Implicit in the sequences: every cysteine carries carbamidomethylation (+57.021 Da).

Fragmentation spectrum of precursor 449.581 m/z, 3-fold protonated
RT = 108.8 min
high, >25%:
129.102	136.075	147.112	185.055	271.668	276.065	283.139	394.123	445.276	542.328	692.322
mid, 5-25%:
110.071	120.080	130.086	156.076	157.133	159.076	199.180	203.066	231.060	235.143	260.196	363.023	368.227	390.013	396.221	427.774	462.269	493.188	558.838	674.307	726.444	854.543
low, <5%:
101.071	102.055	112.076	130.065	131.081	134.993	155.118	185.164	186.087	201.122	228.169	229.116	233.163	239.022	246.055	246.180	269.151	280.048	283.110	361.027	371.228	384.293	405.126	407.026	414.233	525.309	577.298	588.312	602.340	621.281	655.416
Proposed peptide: DDYVKALPGQLK (prob. 99%)
Matched intensity: 70% | Bonds covered: 9 of 11 | Protein match: Glutathione S-transferase P (GSTP1, P09211) | Protein positions: 117-128 | Observed mass: 1345.721 Da | Residues the ladder does not order: G9-Q10
Identified fragments: 101.071 [immonium Q], 129.102 [y1-18], 130.086 [y1-17], 136.075 [immonium Y], 147.112 [y1], 186.087 [internal-GQ], 203.066 [a2], 228.169 [internal-VK], 231.060 [b2], 260.196 [y2], 271.668 [y5^2], 283.139 [internal-PGQ], 371.228 [y3-17], 394.123 [b3], 396.221 [internal-LPGQ], 427.774 [y8^2], 445.276 [y4], 462.269 [internal-YVKA], 493.188 [b4], 542.328 [y5], 558.838 [y10^2], 621.281 [b5], 655.416 [y6], 674.307 [b6-18], 692.322 [b6], 726.444 [y7], 854.543 [y8]

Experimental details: Organism: Homo sapiens. Sample conditions: material: colorectal tissue, microdissected cells (FFPE); clinical group: normal mucosa. Digestion protease: trypsin. Fragmentation = HCD.